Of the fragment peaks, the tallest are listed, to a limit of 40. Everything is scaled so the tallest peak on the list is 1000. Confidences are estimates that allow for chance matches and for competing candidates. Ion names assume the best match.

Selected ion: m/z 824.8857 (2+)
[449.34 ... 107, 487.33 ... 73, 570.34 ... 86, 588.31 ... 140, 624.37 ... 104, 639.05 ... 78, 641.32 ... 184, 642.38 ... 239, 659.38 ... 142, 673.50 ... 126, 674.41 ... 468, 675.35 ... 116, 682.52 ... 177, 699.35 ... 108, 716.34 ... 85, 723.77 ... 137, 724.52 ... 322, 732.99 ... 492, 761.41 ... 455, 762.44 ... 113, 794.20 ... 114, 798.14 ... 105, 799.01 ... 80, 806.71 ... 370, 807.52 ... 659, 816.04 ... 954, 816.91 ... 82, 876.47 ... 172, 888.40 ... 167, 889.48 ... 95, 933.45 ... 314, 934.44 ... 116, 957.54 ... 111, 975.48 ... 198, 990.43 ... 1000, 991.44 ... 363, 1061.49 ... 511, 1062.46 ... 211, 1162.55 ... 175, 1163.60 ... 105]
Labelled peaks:
449.34 y4
674.41 y6
761.41 y7
876.47 y8
933.45 y9
990.43 y10
1061.49 y11
1162.55 y12
639.05 y13++
682.52 y14++
732.99 y15++
487.33 b5
588.31 b6
659.38 b7
716.34 b8
888.40 b10
975.48 b11
673.50 y14-H2O++
570.34 b6-H2O
641.32 b7-H2O
642.38 b7-NH3
699.35 b8-NH3
957.54 b11-H2O
816.04 precursor-H2O++
675.35 y6 13C
762.44 y7 13C
889.48 b10 13C
934.44 y9 13C
991.44 y10 13C
1062.46 y11 13C
1163.60 y12 13C
Likeliest peptide: AITSNTAGGDSPQSNTK, 0.90
Modifications: none
Elemental formula: C65H109N21O29
Explained intensity: 80%
Residues whose order the peaks leave open: A1-I2, P12-Q13, S14-K17

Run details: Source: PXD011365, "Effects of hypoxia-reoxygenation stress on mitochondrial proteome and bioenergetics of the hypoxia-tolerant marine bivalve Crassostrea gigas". In terms of species, the sample is from Magallana gigas. Experimental condition: material: gill mitochondria; extract: phosphoprotein-enriched mitochondrial proteins. Enzymatic digestion was performed using trypsin. Method used for fragmentation: CID. Fragments were measured at unit resolution, so match them within 0.5 m/z.